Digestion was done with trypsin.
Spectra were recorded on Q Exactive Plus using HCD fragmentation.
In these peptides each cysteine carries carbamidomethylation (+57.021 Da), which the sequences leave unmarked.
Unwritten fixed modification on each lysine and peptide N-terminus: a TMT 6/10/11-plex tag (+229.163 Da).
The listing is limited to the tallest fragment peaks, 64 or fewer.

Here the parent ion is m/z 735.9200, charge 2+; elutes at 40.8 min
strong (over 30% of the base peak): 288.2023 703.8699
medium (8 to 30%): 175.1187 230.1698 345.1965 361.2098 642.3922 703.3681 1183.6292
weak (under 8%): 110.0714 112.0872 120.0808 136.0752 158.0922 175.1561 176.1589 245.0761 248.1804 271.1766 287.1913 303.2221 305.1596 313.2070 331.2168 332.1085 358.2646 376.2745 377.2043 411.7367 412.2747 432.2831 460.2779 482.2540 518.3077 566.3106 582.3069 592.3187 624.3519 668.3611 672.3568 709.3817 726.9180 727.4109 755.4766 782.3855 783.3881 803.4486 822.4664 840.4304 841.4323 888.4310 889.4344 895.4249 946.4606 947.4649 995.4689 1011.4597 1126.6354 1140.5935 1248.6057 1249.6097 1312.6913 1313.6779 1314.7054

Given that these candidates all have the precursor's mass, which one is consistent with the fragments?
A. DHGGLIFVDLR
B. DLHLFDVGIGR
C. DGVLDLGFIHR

A, peptide DHGGLIFVDLR.

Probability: 0.99
Labelled peaks: {"288.2023": "y(2)+", "230.1698": "whole tag", "175.1187": "y(1)+", "1183.6292": "b(9)+", "345.1965": "b(1)+", "120.0808": "F immonium", "1126.6354": "y(10)+", "110.0714": "H immonium", "822.4664": "b(6)+", "482.2540": "b(2)+", "411.7367": "b(6)++", "709.3817": "b(5)+", "158.0922": "y(1)-NH3+", "271.1766": "y(2)-NH3+", "592.3187": "b(9)++", "112.0872": "R-NH3 immonium"}